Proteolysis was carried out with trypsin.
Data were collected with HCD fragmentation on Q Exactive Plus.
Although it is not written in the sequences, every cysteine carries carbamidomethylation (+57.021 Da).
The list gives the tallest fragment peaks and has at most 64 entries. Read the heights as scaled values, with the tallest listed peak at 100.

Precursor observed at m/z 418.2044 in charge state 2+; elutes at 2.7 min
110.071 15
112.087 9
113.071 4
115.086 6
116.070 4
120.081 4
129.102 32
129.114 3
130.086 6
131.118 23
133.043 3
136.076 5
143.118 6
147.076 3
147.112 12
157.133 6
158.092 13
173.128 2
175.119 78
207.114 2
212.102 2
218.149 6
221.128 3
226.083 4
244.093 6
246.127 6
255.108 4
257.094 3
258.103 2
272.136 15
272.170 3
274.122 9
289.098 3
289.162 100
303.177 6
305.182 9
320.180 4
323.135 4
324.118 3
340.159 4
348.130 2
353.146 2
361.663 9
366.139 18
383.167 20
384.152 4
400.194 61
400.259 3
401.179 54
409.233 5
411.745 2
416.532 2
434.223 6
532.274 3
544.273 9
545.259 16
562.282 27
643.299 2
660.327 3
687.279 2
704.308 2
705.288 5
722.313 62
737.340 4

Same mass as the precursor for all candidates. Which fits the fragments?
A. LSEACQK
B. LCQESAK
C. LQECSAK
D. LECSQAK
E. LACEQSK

Option: B; peptide: LCQESAK. How many b and y ions match? 3 for A, 8 for B, 5 for C, 4 for D and 4 for E.

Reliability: 99%
Fragment assignments: y1-18 129.102, y1-17 130.086, immonium C(cam) 133.043, y1 147.112, y2 218.149, a2 246.127, b2 274.122, y3 305.182, y6-17^2 353.146, y6^2 361.663, y4 434.223, y5-18 544.273, y5-17 545.259, y5 562.282, y6-18 704.308, y6-17 705.288, y6 722.313